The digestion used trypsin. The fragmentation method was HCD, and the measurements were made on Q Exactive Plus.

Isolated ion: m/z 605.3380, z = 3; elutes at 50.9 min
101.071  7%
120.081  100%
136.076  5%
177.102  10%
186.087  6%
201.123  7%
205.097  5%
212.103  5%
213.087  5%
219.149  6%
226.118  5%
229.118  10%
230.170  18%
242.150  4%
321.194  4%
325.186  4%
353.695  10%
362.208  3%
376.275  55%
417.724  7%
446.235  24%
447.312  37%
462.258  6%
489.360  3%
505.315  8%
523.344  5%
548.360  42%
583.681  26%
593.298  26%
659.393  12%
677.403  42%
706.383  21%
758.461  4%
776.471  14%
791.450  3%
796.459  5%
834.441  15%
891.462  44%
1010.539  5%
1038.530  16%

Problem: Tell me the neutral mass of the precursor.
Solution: It is 1812.992 Da, since (m/z − 1.00728) × 3 gives that value.

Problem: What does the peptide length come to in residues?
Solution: Its length is 12 residues.

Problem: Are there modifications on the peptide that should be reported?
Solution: Yes, it carries a TMT 6/10/11-plex tag on the N-terminus and a TMT 6/10/11-plex tag on K12.

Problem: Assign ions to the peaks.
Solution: 376.275 (y1 +K(tmt)), 447.312 (y2 +A), 548.360 (y3 +T), 677.403 (y4 +E), 776.471 (y5 +V), 462.258 (b2 +(tmt)-MT), 593.298 (b3 +M), 706.383 (b4 +L), 834.441 (b5 +Q), 891.462 (b6 +G), 1038.530 (b7 +F), 659.393 (y4-H2O), 758.461 (y5-H2O), 1010.539 (a7), 177.102 (int. GF-CO), 186.087 (int. QG), 201.123 (int. VE-CO), 205.097 (int. GF), 229.118 (int. VE), 242.150 (int. LQ), 101.071 (imm Q), 120.081 (imm F), 230.170 (cleaved tag)

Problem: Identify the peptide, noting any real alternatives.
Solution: (tmt)-MTMLQGFVETAK(tmt)
Probability correct: 0.99

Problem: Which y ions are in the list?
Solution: y1, y2, y3, y4 and y5.

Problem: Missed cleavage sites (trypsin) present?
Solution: None.

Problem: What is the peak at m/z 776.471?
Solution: m/z 776.471 is y5: the last 5 residues (VETAK), charge 1+.

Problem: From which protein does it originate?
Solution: PAS domain-containing protein (E8L03_03635, A0ABX6NBV5), residues 94 to 105; the same sequence is also encoded elsewhere (other genes: 1).